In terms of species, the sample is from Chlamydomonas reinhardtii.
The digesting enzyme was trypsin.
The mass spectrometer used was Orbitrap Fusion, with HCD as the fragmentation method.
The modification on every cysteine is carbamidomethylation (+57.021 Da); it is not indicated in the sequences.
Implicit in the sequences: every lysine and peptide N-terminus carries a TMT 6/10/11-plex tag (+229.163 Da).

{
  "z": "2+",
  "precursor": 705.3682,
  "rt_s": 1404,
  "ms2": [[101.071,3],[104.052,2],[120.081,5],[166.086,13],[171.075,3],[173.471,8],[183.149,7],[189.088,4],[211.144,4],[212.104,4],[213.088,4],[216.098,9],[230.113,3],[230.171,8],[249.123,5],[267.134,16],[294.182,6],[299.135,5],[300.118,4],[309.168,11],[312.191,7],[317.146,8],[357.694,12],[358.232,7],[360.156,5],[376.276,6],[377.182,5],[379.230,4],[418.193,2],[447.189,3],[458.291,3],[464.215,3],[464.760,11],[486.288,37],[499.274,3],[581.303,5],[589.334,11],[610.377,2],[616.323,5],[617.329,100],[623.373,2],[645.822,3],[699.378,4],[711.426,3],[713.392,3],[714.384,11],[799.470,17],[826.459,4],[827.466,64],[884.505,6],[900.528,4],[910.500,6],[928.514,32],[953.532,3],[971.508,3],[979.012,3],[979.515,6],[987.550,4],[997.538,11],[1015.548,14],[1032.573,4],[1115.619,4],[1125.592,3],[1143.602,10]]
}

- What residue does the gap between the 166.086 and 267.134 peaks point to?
  For a gap of 101.048, the match is threonine (T), with residue mass 101.048.

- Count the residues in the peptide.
  10 amino acid residues.

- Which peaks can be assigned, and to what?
  166.086  y1
267.134  y2
358.232  b1
486.288  b2
617.329  b3
714.384  b4
827.466  b5
928.514  b6
1015.548  b7
1143.602  b8
249.123  y2-H2O
377.182  y3-H2O
464.215  y4-H2O
910.500  b6-H2O
997.538  b7-H2O
1125.592  b8-H2O
458.291  a2
589.334  a3
799.470  a5
987.550  a7
171.075  internal TS-H2O
183.149  internal PI-CO
189.088  internal TS
211.144  internal PI
212.104  internal QT-H2O
216.098  internal SQ
230.113  internal QT
294.182  internal PIT-H2O
299.135  internal TSQ-H2O
312.191  internal PIT
317.146  internal TSQ
418.193  internal TSQT
101.071  Imm-Q
104.052  Imm-M
120.081  Imm-F
230.171  whole tag

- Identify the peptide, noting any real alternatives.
  QQMPITSQTF (prob. 99%)

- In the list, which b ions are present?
  b1, b2, b3, b4, b5, b6, b7 and b8.

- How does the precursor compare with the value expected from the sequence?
  Taking 705.3684 as the calculated m/z, the error equals -0.4 ppm.

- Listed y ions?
  y1 and y2.